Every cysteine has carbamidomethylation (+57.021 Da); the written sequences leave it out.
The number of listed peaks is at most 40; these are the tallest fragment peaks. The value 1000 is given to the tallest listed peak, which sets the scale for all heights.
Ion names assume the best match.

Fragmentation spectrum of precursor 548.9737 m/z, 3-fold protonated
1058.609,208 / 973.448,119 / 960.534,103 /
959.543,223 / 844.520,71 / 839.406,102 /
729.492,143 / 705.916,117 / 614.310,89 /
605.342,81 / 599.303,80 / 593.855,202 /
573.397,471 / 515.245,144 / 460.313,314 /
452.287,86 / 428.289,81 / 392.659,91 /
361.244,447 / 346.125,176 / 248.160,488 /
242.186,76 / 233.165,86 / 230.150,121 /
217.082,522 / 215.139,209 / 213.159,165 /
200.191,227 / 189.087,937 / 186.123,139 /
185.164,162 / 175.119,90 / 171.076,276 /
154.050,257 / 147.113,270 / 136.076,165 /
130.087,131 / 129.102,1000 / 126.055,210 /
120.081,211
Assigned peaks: y1 (147.11); y2 (248.16); y3 (361.24); y4 (460.31); y5 (573.40); y7 (729.49); y8 (844.52); y9 (959.54); y10 (1058.61); y11(2+) (593.86); b2 (217.08); b3 (346.13); b9 (973.45); y1-18 (129.10); y1-17 (130.09); y2-18 (230.15); y13-18(2+) (705.92); a2 (189.09); int VL-28 (185.16); int VL (213.16); int LT (215.14); int IK (242.19)
Candidates:
1. SEEIKVDDGVLVLTK (99%)
Elemental formula: C72H125N17O26 | Calculated mass: 1643.8982 Da | Share of listed intensity explained: 72% | Bond coverage: 13 of 14 | From protein: Protein disulfide-isomerase (GEV33_011482, A0A8J6HC11) | Taxon: Tenebrio molitor | Precursor neutral mass: 1643.899 Da | Cleavage: one end was not made by the enzyme | Stretches of unproven order: S1-E2

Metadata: The origin of the sample is Tenebrio molitor. Sample details: material: ovary; time: 1 days post-eclosion. The protein sample was treated with trypsin for digestion. The spectra come from Q Exactive HF, and fragmentation was by HCD.